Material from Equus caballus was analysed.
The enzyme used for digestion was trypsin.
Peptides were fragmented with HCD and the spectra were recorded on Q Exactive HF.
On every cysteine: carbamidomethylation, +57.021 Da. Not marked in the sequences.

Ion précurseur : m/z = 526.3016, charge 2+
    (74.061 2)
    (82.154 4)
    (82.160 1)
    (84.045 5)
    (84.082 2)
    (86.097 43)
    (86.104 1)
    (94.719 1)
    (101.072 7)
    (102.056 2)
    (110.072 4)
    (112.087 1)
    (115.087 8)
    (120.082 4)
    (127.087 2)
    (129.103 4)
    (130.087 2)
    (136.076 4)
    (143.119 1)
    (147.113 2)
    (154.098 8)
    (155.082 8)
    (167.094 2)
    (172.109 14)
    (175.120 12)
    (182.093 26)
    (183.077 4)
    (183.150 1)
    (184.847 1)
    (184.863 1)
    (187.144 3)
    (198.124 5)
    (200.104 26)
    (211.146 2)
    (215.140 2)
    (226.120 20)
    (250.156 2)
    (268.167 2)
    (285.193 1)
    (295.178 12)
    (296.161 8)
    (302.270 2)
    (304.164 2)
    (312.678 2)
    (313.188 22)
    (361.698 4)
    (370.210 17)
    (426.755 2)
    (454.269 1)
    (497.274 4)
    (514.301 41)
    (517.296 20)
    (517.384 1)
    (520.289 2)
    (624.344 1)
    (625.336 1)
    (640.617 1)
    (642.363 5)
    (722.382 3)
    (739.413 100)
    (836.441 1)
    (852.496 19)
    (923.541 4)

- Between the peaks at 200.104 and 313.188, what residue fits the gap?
  Taking the difference yields 113.084, in agreement with leucine or isoleucine (L/I), residue mass 113.084.

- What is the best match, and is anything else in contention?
  QALPQPIER
Conf.: 99%

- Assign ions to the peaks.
  * 175.120 = y1
* 304.164 = y2
* 514.301 = y4
* 642.363 = y5
* 739.413 = y6
* 370.210 = y6 2+
* 852.496 = y7
* 426.755 = y7 2+
* 923.541 = y8
* 200.104 = b2
* 313.188 = b3
* 497.274 = y4-NH3
* 624.344 = y5-H2O
* 625.336 = y5-NH3
* 312.678 = y5-H2O 2+
* 722.382 = y6-NH3
* 361.698 = y6-NH3 2+
* 182.093 = b2-H2O
* 183.077 = b2-NH3
* 295.178 = b3-H2O
* 296.161 = b3-NH3
* 520.289 = b5-H2O
* 101.072 = a1
* 172.109 = a2
* 285.193 = a3
* 517.296 = prec-H2O 2+
* 183.150 = internal LP-CO
* 198.124 = internal PQ-CO
* 211.146 = internal LP
* 226.120 = internal PQ
* 84.045 = imm. E-H2O
* 86.097 = imm. L/I
* 102.056 = imm. E
* 112.087 = imm. R-NH3

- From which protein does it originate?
  Immunoglobulin gamma 1 heavy chain constant region (IGHC1, Q95M34), residues 214 to 222; number of other genes with the same peptide: 1.

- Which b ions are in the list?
  b2 and b3.

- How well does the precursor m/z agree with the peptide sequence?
  The error is +6.1 ppm relative to the theoretical m/z of 526.2984.

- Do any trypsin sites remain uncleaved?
  Zero missed sites.